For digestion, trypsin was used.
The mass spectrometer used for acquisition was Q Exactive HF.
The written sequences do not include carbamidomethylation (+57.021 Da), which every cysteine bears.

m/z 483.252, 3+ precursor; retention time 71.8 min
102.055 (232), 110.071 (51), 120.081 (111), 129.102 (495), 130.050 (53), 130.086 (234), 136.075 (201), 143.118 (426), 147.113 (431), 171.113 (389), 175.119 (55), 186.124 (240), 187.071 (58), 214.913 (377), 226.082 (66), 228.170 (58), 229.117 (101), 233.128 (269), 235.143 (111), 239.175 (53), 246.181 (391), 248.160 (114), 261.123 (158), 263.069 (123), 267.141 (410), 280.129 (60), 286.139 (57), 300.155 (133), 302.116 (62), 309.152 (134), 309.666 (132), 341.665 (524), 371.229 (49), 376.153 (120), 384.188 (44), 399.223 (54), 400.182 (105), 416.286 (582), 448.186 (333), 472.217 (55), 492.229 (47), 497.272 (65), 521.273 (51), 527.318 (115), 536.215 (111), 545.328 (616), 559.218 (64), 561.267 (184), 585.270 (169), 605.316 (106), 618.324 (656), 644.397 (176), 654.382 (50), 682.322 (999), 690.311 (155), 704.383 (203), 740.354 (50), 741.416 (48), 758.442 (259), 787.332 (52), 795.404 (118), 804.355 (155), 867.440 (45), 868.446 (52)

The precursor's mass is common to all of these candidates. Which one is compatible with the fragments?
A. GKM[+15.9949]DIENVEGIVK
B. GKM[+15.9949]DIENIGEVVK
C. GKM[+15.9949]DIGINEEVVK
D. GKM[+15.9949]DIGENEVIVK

Best fit: A
Matched fragment ions of the b and y series: 11 for A, 9 for B, 5 for C and 5 for D.

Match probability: 0.99
Peak identities: 102.055 immonium E | 129.102 y1-H2O | 130.086 y1-NH3 | 147.113 y1 | 186.124 b2 | 228.170 y2-H2O | 246.181 y2 | 286.139 internal VEG | 300.155 internal EGI | 376.153 internal M[+15.9949]DI | 384.188 b4-CH4SO | 399.223 internal VEGI | 400.182 internal NVEG | 416.286 y4 | 448.186 b4 | 497.272 b5-CH4SO | 527.318 y5-H2O | 545.328 y5 | 561.267 b5 | 644.397 y6 | 690.311 b6 | 740.354 b7-CH4SO | 741.416 y7-NH3 | 758.442 y7 | 787.332 b7-NH3 | 804.355 b7